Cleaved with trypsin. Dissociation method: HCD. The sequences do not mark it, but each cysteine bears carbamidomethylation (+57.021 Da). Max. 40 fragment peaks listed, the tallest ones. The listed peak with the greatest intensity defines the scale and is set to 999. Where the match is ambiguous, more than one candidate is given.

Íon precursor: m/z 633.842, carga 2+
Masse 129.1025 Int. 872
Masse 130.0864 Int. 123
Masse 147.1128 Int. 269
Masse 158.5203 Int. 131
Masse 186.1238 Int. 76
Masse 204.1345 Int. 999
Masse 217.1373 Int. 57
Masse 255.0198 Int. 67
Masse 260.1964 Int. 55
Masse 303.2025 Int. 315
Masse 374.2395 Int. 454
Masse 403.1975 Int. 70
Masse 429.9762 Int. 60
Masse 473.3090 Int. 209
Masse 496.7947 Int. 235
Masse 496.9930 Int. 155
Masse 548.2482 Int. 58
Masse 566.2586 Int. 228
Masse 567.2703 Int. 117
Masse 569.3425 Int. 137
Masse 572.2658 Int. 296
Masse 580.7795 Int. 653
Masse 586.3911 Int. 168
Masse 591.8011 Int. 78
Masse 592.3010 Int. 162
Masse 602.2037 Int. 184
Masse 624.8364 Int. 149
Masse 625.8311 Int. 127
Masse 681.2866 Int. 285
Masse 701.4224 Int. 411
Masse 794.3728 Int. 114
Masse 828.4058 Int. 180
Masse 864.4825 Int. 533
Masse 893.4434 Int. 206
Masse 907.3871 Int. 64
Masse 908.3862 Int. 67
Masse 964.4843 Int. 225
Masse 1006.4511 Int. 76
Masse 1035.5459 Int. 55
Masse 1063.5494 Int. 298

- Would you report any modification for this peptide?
  Yes; cyclisation to pyroglutamate on the N-terminus.

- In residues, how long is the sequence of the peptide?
  11 residues long.

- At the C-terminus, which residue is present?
  Lysine (K).

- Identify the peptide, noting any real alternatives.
  [Gln->pyro-Glu]-QYKYDLVAVGK
Match probability: 99%

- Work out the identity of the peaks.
  147.1128 is y1 | 204.1345 is y2 | 303.2025 is y3 | 374.2395 is y4 | 473.3090 is y5 | 586.3911 is y6 | 701.4224 is y7 | 864.4825 is y8 | 496.7947 is y9^2 | 403.1975 is b3 | 566.2586 is b4 | 681.2866 is b5 | 794.3728 is b6 | 893.4434 is b7 | 964.4843 is b8 | 1063.5494 is b9 | 129.1025 is y1-H2O | 130.0864 is y1-NH3 | 186.1238 is y2-H2O | 548.2482 is b4-H2O | 1035.5459 is a9 | 624.8364 is precursor-H2O^2